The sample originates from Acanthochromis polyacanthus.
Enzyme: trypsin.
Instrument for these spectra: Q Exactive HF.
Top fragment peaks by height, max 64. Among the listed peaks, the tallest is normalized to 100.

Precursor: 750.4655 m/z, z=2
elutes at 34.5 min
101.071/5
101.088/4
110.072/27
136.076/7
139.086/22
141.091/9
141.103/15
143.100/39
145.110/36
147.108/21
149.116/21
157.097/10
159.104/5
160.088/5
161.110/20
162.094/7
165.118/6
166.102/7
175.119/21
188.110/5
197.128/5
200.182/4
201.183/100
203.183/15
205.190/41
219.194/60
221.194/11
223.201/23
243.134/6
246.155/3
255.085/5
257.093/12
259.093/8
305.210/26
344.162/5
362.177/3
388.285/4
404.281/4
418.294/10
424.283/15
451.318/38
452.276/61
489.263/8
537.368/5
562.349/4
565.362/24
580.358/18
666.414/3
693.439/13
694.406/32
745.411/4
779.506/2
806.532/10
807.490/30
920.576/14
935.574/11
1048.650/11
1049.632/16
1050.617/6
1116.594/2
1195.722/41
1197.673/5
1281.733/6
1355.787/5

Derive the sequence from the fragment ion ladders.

For precursor m/z 750.4655 and charge 2+: neutral mass 1498.916 Da.

From a start of water plus a proton (19.018), the y ions read from the C-terminal end:
y1 451.318: +432.300 = K(+304.21)
y2 580.358: +129.040 = E
y3 693.439: +113.081 = L/I
y4 806.532: +113.093 = L/I
y5 935.574: +129.042 = E
y6 1048.650: +113.076 = L/I
From: last y ion; to: whole peptide (MH+); difference: 451.27 = F with the terminal +304.21

Take a proton (1.007) as the start and read the b series from the N-terminus:
b1 452.276: +451.269 = F with the terminal +304.21
b2 565.362: +113.086 = L/I
b3 694.406: +129.044 = E
b4 807.490: +113.084 = L/I
b5 920.576: +113.086 = L/I
b6 1049.632: +129.056 = E
From the final b ion to the whole peptide (MH+ minus water): 432.28 = K(+304.21)

Calculated mass 1498.922 Da; matched peptide (+304.21)-FIELIEK(+304.21). The ladders do not distinguish L from I.

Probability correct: 99%
Ions assigned: 305.210 -> tag ion, 424.283 -> a1, 451.318 -> y1, 452.276 -> b1, 537.368 -> a2, 562.349 -> y2-H2O, 565.362 -> b2, 580.358 -> y2, 666.414 -> a3, 693.439 -> y3, 694.406 -> b3, 806.532 -> y4, 807.490 -> b4, 920.576 -> b5, 935.574 -> y5, 1048.650 -> y6, 1049.632 -> b6